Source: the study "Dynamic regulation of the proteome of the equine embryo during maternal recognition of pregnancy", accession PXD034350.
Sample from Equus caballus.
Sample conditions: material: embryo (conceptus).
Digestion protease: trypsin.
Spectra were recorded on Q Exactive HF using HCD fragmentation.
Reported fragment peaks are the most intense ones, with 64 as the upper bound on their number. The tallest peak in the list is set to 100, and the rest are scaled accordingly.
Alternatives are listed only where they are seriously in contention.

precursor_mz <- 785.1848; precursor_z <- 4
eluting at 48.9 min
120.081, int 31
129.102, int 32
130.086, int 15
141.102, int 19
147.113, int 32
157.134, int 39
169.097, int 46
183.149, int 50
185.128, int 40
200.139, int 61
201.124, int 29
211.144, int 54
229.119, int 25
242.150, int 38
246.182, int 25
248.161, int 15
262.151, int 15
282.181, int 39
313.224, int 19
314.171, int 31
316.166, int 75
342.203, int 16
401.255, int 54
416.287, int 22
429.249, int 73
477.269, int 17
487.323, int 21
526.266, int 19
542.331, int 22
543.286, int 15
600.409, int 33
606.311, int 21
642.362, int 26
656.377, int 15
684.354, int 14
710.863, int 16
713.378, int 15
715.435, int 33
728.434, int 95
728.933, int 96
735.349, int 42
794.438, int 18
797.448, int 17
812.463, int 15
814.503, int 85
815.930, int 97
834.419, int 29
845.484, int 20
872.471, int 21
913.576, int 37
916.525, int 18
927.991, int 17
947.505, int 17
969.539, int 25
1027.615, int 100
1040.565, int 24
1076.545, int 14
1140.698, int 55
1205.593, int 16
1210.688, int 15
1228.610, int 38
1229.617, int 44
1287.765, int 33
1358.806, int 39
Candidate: ALEVAQTVIDILQLPISKEELVEETQTK, probability 0.99
Calculated monoisotopic mass: 3136.7119 Da
Error: -0.6 ppm
Bond coverage: 17 of 27
Protein: Pseudouridine 5'-phosphatase (PUDP, F6Q1R8)
Location: 57-84
Organism: Equus caballus
Measured neutral mass: 3136.710 Da
Order not fixed by the main ion series: A1-L2, V4-T7, I9-D10, I11-Q13, P15-I16, S17-K18, T25-Q26
Peak identities: 147.113 (y1), 248.161 (y2), 477.269 (y4), 606.311 (y5), 735.349 (y6), 834.419 (y7), 947.505 (y8), 1076.545 (y9), 1205.593 (y10), 710.863 (y12^2+), 815.930 (y14^2+), 872.471 (y15^2+), 185.128 (b2), 314.171 (b3), 713.378 (b7), 812.463 (b8), 1040.565 (b10), 129.102 (y1-18), 130.086 (y1-17), 927.991 (y16-17^2+), 794.438 (b8-18), 157.134 (a2), 342.203 (LEV internal), 684.354 (PISKEE internal)
Probably co-isolated: IPAFLNVVDIAGLVK (2+, m/z 784.97): 211.144 (b2), 246.182 (y2), 282.181 (b3), 416.287 (y4), 429.249 (b4), 487.323 (y5), 542.331 (b5), 600.409 (y6), 656.377 (b6), 715.435 (y7), 814.503 (y8), 913.576 (y9), 969.539 (b9), 1027.615 (y10), 1140.698 (y11), 1210.688 (b12), 1287.765 (y12), 1358.806 (y13)